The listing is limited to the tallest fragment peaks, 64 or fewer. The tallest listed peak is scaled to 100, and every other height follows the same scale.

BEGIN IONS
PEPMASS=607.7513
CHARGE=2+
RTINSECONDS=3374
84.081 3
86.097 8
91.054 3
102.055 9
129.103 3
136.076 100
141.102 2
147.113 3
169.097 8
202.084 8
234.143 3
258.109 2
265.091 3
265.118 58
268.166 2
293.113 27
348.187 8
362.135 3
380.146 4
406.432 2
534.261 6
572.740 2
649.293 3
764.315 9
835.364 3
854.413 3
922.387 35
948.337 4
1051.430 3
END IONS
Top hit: YESADDWNSK, confident
PTMs: none
Bond coverage: 9 of 9
Stretches of unproven order: none
What each peak is: 84.08 -> Imm-K-NH3 | 102.06 -> Imm-E | 129.10 -> y1-H2O | 136.08 -> Imm-Y | 147.11 -> y1 | 234.14 -> y2 | 265.12 -> a2 | 293.11 -> b2 | 348.19 -> y3 | 362.14 -> b3-H2O | 380.15 -> b3 | 534.26 -> y4 | 649.29 -> y5 | 764.32 -> y6 | 835.36 -> y7 | 922.39 -> y8 | 1051.43 -> y9

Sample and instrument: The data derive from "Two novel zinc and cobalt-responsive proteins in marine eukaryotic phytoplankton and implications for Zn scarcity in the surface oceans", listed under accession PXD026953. The sample: organism: Thalassiosira pseudonana; strain: CCMP1335; material: whole cells; treatment: zinc added (no cobalt); time: log phase; medium: EDTA-buffered trace metal seawater medium. Proteolysis: trypsin. Acquired on Q Exactive.